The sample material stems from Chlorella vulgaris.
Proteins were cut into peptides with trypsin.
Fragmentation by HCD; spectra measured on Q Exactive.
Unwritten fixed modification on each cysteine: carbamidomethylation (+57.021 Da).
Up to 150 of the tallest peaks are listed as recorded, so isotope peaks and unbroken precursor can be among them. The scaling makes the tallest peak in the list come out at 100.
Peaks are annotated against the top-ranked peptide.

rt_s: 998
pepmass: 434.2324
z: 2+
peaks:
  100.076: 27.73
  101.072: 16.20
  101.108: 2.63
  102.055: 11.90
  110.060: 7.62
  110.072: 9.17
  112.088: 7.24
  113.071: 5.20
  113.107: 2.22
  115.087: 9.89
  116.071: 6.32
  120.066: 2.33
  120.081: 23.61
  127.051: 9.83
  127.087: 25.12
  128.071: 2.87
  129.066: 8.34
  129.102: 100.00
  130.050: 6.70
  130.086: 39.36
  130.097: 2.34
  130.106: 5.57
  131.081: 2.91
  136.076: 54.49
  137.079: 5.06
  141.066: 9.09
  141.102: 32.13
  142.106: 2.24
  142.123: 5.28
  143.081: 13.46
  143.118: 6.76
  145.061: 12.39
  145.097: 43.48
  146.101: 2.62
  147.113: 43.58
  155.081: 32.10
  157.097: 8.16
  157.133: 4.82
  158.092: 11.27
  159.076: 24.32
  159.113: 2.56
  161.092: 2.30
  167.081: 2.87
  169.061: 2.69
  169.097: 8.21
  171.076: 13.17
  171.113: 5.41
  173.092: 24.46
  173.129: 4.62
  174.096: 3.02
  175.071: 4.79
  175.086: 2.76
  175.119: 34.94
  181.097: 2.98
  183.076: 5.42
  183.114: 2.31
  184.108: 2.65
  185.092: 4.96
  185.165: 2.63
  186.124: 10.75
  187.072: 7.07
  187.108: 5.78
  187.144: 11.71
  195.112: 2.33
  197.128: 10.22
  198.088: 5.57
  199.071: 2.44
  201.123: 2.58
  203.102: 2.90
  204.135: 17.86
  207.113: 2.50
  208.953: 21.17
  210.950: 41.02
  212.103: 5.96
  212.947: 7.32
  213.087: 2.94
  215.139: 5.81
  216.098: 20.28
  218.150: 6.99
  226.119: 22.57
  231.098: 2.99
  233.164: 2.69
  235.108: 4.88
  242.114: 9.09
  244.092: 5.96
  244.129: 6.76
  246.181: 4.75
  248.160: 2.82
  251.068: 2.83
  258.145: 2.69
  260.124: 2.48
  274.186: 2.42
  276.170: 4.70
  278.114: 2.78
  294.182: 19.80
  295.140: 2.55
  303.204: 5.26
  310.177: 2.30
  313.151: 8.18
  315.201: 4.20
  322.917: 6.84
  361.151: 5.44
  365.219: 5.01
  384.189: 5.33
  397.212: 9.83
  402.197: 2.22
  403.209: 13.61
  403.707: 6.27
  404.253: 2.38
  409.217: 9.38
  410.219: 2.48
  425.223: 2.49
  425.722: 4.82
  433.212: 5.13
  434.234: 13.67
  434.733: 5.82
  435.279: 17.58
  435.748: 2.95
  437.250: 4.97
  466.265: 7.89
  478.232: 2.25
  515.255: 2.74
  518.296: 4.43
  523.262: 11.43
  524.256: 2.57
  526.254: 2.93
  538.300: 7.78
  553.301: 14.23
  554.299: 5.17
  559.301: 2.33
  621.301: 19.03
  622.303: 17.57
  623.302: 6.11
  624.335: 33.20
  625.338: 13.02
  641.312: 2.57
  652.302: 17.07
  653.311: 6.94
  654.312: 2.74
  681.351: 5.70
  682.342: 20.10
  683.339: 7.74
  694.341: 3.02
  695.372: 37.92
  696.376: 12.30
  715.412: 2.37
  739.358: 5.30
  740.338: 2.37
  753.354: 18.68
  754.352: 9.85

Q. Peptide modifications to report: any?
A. Negative.

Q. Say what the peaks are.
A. 147.113 = y1; 294.182 = y2; 365.219 = y3; 466.265 = y4; 553.301 = y5; 624.335 = y6; 695.372 = y7; 173.092 = b2; 244.129 = b3; 402.197 = b5; 129.102 = y1-H2O; 130.086 = y1-NH3; 276.170 = y2-H2O; 155.081 = b2-H2O; 226.119 = b3-H2O; 384.189 = b5-H2O; 145.097 = a2; 425.223 = precursor-H2O 2+; 425.722 = precursor-NH3 2+; 434.234 = precursor 2+; 242.114 = internal-AST-H2O; 260.124 = internal-AST; 101.108 = immonium K; 120.081 = immonium F; 146.101 = a2 isotope; 174.096 = b2 isotope; 434.733 = precursor 2+ isotope; 554.299 = y5 isotope; 625.338 = y6 isotope; 696.376 = y7 isotope

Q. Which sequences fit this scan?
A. ATAASTAFK
How sure: 99%

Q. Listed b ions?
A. b2, b3 and b5.

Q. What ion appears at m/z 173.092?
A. You are looking at b2 at m/z 173.092, which corresponds to the first 2 residues (AT), charge 1+.